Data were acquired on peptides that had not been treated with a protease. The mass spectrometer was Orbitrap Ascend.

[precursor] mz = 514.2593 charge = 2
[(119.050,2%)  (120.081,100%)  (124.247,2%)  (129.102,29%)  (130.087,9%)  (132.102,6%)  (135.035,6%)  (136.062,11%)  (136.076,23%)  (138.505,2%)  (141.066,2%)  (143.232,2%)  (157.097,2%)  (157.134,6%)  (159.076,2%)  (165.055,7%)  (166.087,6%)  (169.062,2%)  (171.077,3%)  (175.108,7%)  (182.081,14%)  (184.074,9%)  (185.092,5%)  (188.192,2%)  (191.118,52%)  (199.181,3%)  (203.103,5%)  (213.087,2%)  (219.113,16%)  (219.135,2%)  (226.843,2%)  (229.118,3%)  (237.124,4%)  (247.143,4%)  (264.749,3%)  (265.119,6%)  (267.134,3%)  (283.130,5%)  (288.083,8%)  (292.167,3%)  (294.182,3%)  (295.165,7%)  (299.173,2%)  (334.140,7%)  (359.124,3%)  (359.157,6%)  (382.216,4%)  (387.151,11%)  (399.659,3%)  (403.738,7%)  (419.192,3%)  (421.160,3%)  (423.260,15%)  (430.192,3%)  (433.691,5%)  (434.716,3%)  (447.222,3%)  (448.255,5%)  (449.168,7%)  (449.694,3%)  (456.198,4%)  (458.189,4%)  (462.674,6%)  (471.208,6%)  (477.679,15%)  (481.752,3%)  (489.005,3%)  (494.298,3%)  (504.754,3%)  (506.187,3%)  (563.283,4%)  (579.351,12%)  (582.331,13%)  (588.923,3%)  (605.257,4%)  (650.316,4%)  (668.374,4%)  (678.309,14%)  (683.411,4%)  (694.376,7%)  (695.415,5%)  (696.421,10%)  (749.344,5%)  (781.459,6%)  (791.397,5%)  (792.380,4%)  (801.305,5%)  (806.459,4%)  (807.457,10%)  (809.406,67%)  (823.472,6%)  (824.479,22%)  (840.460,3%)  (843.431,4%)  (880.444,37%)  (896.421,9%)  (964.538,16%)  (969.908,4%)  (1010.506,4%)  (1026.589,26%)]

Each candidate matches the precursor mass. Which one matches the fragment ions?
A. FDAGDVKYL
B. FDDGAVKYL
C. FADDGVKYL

C, sequence FADDGVKYL. For the b and y ions, the match counts are 9 for A, 7 for B and 13 for C.

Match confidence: 99%
Peaks accounted for:
| m/z | ion |
|---|---|
| 132.10 | y1 |
| 295.17 | y2 |
| 423.26 | y3 |
| 579.35 | y5 |
| 694.38 | y6 |
| 809.41 | y7 |
| 880.44 | y8 |
| 219.11 | b2 |
| 334.14 | b3 |
| 449.17 | b4 |
| 506.19 | b5 |
| 605.26 | b6 |
| 896.42 | b8 |
| 791.40 | y7-H2O |
| 792.38 | y7-NH3 |
| 191.12 | a2 |
| 129.10 | int(GV-CO) |
| 157.10 | int(GV) |
| 288.08 | int(DDG) |
| 292.17 | int(KY) |
| 387.15 | int(DDGV) |
| 448.26 | int(GVKY) |
| 120.08 | Imm-F |
| 136.08 | Imm-Y |